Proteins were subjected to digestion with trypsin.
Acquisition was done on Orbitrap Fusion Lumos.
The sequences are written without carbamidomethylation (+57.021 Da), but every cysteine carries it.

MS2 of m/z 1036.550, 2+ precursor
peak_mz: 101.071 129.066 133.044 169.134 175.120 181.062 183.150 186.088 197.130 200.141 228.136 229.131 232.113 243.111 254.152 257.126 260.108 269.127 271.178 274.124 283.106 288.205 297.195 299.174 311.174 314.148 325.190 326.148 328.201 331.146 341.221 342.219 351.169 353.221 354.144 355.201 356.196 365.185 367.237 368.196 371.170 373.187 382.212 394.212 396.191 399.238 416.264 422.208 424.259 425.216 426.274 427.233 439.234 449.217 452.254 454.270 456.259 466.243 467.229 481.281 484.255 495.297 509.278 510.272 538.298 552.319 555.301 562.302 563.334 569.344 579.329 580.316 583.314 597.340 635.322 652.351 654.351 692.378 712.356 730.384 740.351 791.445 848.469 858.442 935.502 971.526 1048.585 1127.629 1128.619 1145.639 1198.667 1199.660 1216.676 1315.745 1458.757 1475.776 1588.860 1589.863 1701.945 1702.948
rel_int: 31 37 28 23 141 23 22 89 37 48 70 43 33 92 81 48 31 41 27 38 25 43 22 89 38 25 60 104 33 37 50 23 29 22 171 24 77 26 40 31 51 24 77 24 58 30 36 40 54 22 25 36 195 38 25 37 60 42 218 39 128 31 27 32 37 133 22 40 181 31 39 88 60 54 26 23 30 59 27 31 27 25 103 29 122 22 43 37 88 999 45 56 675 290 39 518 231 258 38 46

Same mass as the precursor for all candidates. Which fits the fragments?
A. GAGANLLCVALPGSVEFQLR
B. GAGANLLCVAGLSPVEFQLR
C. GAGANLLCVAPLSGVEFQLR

GAGANLLCVAPLSGVEFQLR, labeled C.

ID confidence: 0.99
Annotated peaks:
mz,ion
175.120,y1 +R
288.205,y2 +L
416.264,y3 +Q
563.334,y4 +F
692.378,y5 +E
791.445,y6 +V
848.469,y7 +G
935.502,y8 +S
1048.585,y9 +L
1145.639,y10 +P
1216.676,y11 +A
1315.745,y12 +V
1475.776,y13 +C
1588.860,y14 +L
1701.945,y15 +L
129.066,b2 +GA
186.088,b3 +G
257.126,b4 +A
371.170,b5 +N
484.255,b6 +L
597.340,b7 +L
271.178,y2-NH3
399.238,y3-NH3
1127.629,y10-H2O
1128.619,y10-NH3
1198.667,y11-H2O
1199.660,y11-NH3
1458.757,y13-NH3
354.144,b5-NH3
466.243,b6-H2O
467.229,b6-NH3
579.329,b7-H2O
580.316,b7-NH3
740.351,b8-NH3
101.071,a2
229.131,a4
456.259,a6
569.344,a7
200.141,NL-CO internal
228.136,NL internal
232.113,CV-CO internal
243.111,GAN internal
260.108,CV internal
274.124,LC internal
299.174,ANL internal
314.148,AGAN internal
331.146,CVA internal
341.221,NLL internal
355.201,PLSG internal
356.196,GANL internal
454.270,PLSGV internal
583.314,PLSGVE internal
133.044,imm. C(cam)
1589.863,y14 M+1
1702.948,y15 M+1